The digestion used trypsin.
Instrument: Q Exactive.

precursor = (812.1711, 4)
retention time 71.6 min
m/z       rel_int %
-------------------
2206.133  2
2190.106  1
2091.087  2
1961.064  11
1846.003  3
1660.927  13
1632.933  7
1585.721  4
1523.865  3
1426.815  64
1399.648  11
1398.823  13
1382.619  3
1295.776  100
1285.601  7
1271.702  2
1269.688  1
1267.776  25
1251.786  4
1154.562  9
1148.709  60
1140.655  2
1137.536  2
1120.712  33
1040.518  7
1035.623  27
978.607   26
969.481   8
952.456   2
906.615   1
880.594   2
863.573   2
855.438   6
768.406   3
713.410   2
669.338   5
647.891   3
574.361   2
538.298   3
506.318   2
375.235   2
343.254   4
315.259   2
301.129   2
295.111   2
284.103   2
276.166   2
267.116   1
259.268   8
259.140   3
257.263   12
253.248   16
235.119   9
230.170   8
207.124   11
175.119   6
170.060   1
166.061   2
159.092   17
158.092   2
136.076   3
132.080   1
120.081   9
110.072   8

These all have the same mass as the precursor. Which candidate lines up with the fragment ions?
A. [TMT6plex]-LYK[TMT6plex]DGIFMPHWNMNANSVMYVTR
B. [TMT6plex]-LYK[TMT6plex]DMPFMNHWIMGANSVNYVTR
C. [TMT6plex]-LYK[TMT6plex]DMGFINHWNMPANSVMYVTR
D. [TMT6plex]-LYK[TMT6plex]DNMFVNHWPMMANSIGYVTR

Pick A, [TMT6plex]-LYK[TMT6plex]DGIFMPHWNMNANSVMYVTR.

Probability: 99%
Peak assignments: 1295.776 b7 | 1426.815 b8 | 1148.709 b6 | 1120.712 a6 | 1035.623 b5 | 978.607 b4 | 1267.776 a7 | 159.092 W immonium | 1398.823 a8 | 1660.927 b10 | 207.124 PH-CO internal | 1961.064 b12 | 1399.648 y12 | 1154.562 y10 | 120.081 F immonium | 235.119 PH internal | 230.170 cleaved tag | 110.072 H immonium | 969.481 y8 | 1632.933 a10 | 1040.518 y9 | 1285.601 y11 | 175.119 y1 | 855.438 y7 | 669.338 y5 | 1585.721 y13 | 343.254 b1 | 1382.619 y12-NH3 | 538.298 y4 | 1523.865 b9 | 259.140 y2-NH3 | 768.406 y6 | 136.076 Y immonium | 301.129 WN internal | 2206.133 b14 | 276.166 y2 | 375.235 y3 | 315.259 a1 | 863.573 b3 | 295.111 MY internal | 1137.536 y10-NH3 | 952.456 y8-NH3 | 158.092 y1-NH3 | 506.318 b2 | 267.116 MY-CO internal